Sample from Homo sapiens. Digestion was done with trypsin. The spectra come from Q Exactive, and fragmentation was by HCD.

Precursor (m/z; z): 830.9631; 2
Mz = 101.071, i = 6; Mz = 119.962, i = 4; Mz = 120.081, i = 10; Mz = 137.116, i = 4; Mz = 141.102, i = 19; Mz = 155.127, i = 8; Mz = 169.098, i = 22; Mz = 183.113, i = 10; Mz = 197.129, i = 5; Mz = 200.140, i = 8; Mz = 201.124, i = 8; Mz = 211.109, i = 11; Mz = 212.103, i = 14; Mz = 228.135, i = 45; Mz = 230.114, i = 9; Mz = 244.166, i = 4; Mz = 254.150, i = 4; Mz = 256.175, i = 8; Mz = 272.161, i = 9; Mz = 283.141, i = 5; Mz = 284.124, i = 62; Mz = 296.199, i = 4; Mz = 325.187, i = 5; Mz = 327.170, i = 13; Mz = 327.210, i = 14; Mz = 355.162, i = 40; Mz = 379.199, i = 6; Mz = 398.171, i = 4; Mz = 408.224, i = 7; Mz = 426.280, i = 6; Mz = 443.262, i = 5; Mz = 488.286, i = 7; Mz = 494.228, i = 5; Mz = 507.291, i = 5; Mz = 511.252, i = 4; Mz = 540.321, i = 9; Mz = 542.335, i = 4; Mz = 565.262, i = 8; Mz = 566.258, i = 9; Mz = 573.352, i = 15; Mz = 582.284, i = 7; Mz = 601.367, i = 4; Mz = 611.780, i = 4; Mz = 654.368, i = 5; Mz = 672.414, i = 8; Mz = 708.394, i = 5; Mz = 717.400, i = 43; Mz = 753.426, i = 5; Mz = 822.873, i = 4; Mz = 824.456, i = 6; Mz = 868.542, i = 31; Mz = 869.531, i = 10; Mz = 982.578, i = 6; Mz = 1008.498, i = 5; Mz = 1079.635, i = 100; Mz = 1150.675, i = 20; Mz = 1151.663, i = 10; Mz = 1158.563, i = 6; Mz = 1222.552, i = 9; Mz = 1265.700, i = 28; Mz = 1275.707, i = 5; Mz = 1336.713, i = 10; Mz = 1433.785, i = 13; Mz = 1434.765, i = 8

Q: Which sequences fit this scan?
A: {"LNPADAPNPVVFVATK[Label:13C(6)15N(2)]": "very strong"}

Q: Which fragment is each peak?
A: 1079.635 y10 | 284.124 int(PAD) | 228.135 b2 | 717.400 y14^2 | 355.162 int(PADA) | 868.542 y8 | 1265.700 y12 | 169.098 int(PA) | 1150.675 y11 | 141.102 int(PA-28) | 573.352 y5 | 212.103 int(NP) | 327.210 y3 | 1433.785 y14 | 211.109 b2-17 | 120.081 imm. F | 566.258 int(PADAPN) | 272.161 int(VAT) | 540.321 y10^2 | 565.262 b6-17 | 155.127 y1 | 672.414 y6 | 256.175 y2 | 200.140 a2 | 408.224 int(PNPV) | 582.284 b6 | 426.280 y4 | 982.578 y9 | 379.199 b4-17 | 494.228 b5-17 | 507.291 int(PNPVV) | 325.187 b3 | 283.141 int(NPA) | 197.129 int(PV) | 443.262 int(PVVF) | 708.394 y14-18^2 | 296.199 int(PVV) | 542.335 int(PVVFV) | 254.150 int(VAT-18) | 137.116 y1-18 | 511.252 b5

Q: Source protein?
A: Metastasis-associated protein MTA2 (MTA2, O94776), residues 596 to 611.